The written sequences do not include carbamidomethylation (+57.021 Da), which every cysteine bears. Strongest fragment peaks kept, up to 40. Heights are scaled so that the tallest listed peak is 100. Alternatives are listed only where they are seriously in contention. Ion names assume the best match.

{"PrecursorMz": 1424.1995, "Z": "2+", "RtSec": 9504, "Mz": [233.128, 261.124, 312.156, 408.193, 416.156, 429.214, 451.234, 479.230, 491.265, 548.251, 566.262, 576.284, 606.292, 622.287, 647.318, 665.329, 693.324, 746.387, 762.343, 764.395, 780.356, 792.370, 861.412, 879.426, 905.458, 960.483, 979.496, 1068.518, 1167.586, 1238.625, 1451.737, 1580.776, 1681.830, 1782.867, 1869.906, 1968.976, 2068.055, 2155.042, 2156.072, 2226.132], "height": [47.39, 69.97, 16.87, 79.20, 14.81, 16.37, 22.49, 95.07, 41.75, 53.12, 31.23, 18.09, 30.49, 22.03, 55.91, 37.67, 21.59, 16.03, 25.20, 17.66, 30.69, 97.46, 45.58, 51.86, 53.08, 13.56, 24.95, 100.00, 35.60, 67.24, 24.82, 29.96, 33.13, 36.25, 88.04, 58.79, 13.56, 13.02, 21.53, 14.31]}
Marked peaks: int PY-CO at 233.128, int PY at 261.124, b3+ at 312.156, int PYF at 408.193, int WDN at 416.156, int PYFA at 479.230, y4+ at 491.265, int PYFAS at 566.262, y5+ at 606.292, b5+ at 622.287, a6+ at 665.329, b6+ at 693.324, b7-H2O+ at 762.343, b7+ at 780.356, y6+ at 792.370, b8-H2O+ at 861.412, b8+ at 879.426, y7+ at 905.458, b9-H2O+ at 960.483, y8+ at 1068.518, y9+ at 1167.586, y10+ at 1238.625, y12+ at 1451.737, y13+ at 1580.776, y14+ at 1681.830, y15+ at 1782.867, y16+ at 1869.906, y17+ at 1968.976, y18+ at 2068.055
Putative IDs:
- DVPYFASVVSTTENVAVYIWDNMVK - confident, 99%
Modifications: none
Precursor error: +0.3 ppm
Backbone bonds with an ion: 17 of 24
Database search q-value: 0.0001
Protein's organism: Sparus aurata
Observed mass: 2846.384 Da

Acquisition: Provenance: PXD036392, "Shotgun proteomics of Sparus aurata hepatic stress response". The sample was obtained from Sparus aurata. Sample details: material: liver; trial: net handling; time: 45 days. The proteins had been digested by trypsin. MS used: Q Exactive.